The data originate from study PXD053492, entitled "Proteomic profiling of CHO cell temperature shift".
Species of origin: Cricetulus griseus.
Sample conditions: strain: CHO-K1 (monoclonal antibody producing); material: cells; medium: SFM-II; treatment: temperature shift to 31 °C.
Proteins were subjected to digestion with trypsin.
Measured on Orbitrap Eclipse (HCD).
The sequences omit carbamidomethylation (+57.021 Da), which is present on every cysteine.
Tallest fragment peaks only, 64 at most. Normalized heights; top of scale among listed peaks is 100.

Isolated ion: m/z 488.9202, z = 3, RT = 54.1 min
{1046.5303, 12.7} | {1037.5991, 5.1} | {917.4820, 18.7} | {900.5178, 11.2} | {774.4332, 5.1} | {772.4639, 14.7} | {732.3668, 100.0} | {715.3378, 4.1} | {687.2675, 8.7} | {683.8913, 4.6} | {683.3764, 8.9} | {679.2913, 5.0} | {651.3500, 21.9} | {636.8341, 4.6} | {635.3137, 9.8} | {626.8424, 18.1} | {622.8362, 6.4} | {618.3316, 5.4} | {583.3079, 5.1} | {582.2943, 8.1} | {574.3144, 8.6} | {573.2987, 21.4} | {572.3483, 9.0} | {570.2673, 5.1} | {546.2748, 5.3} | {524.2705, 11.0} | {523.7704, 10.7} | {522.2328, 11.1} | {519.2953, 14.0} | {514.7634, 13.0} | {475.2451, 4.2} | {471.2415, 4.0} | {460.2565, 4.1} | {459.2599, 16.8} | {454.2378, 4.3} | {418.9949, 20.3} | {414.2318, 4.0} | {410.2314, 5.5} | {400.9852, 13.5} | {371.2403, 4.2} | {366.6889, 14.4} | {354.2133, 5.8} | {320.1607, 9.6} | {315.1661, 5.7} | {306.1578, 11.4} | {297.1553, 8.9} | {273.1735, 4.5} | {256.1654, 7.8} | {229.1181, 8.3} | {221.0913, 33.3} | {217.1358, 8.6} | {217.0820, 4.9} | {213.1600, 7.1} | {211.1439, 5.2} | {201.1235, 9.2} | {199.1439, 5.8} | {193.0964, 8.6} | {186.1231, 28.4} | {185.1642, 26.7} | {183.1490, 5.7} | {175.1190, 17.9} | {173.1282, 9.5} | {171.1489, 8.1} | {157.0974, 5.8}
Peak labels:
* 157.0974 = int(GV)
* 171.1489 = int(VV-CO)
* 173.1282 = int(LS-CO)
* 175.1190 = y1
* 183.1490 = int(PL-CO)
* 186.1231 = int(GK)
* 193.0964 = a2
* 199.1439 = int(VV)
* 201.1235 = int(LS)
* 211.1439 = int(PL)
* 217.0820 = int(SE)
* 221.0913 = b2
* 229.1181 = int(VE)
* 256.1654 = int(GVV)
* 297.1553 = int(EGK-H2O)
* 306.1578 = y2
* 315.1661 = int(EGK)
* 320.1607 = b3
* 366.6889 = y6++
* 414.2318 = int(VEGK)
* 514.7634 = y9-H2O++
* 522.2328 = y4
* 523.7704 = y9++
* 524.2705 = y9++ M+1
* 573.2987 = y10++
* 622.8362 = y11++
* 635.3137 = y5
* 651.3500 = y12++
* 715.3378 = y6-NH3
* 732.3668 = y6
* 917.4820 = y8
* 1046.5303 = y9
Peptide: YGVVEGKPLSEMR
Confidence in the match: secure, 99%
Lower-ranked matches: none close
Chemical formula: C64H105N17O20S | Theoretical neutral mass: 1463.7442 Da | Intensity explained: 62% | Bond coverage: 10 of 12 | Observed mass: 1463.739 Da